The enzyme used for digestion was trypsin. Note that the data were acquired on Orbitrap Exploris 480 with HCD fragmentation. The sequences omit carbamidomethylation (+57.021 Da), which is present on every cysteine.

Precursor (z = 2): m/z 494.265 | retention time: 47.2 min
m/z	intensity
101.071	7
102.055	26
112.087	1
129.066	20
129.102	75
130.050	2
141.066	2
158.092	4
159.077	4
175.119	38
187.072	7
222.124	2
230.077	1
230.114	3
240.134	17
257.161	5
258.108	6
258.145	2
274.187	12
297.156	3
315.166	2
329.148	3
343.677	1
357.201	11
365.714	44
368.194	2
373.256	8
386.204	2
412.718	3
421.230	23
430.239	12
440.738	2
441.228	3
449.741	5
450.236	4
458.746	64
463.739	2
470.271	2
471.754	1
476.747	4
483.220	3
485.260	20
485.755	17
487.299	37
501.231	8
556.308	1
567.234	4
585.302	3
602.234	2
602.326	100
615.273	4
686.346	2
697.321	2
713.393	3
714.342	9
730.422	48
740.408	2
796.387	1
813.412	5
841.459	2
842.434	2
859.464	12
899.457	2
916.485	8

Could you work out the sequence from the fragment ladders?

The neutral mass of the precursor (m/z 494.265, 2+) is 986.515 Da.

From a start of water plus a proton (19.018), the y ions read from the C-terminal end:
y1 175.119: +156.101 = R
y2 274.187: +99.068 = V
y3 373.256: +99.069 = V
y4 487.299: +114.043 = N
y5 602.326: +115.027 = D
y6 730.422: +128.096 = K
y7 859.464: +129.042 = E
y8 916.485: +57.021 = G
From: last y ion; to: whole peptide (MH+); difference: 71.04 = A

b series, N-terminal residue first, counted from a proton (1.007):
b? 129.066: +128.059 = a gap consistent with Q, or A + G
b? 258.108: +129.042 = E
b? 386.204: +128.096 = K
b? 501.231: +115.027 = D
b? 615.273: +114.042 = N
b? 714.342: +99.069 = V
b? 813.412: +99.070 = V
Subtract the last b ion from the whole peptide (MH+, less water): 156.10 = R

Match: AGEKDNVVR, calculated mass 986.515 Da.

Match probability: 0.99
Matched peaks: 602.326 is y5; 458.746 is y8^2+; 730.422 is y6; 365.714 is y6^2+; 175.119 is y1; 487.299 is y4; 102.055 is immonium E; 421.230 is y7-18^2+; 129.066 is b2; 485.260 is parent-18^2+; 240.134 is internal-EK-18; 485.755 is parent-17^2+; 859.464 is y7; 274.187 is y2; 430.239 is y7^2+; 357.201 is y6-17^2+; 714.342 is b7; 501.231 is b5; 916.485 is y8; 373.256 is y3; 187.072 is internal-GE; 101.071 is a2; 258.108 is b3; 813.412 is b8; 257.161 is y2-17; 449.741 is y8-18^2+; 450.236 is y8-17^2+; 159.077 is internal-GE-28; 615.273 is b6; 158.092 is y1-17; 230.114 is a3; 713.393 is y6-17; 585.302 is y5-17; 483.220 is b5-18; 297.156 is internal-GEK-18; 329.148 is internal-DNV; 386.204 is b4; 470.271 is y4-17; 686.346 is a7; 258.145 is internal-EK; 697.321 is b7-17; 315.166 is internal-GEK; 842.434 is y7-17; 899.457 is y8-17; 841.459 is y7-18; 368.194 is b4-18; 230.077 is internal-DN; 796.387 is b8-17; 112.087 is immonium R-17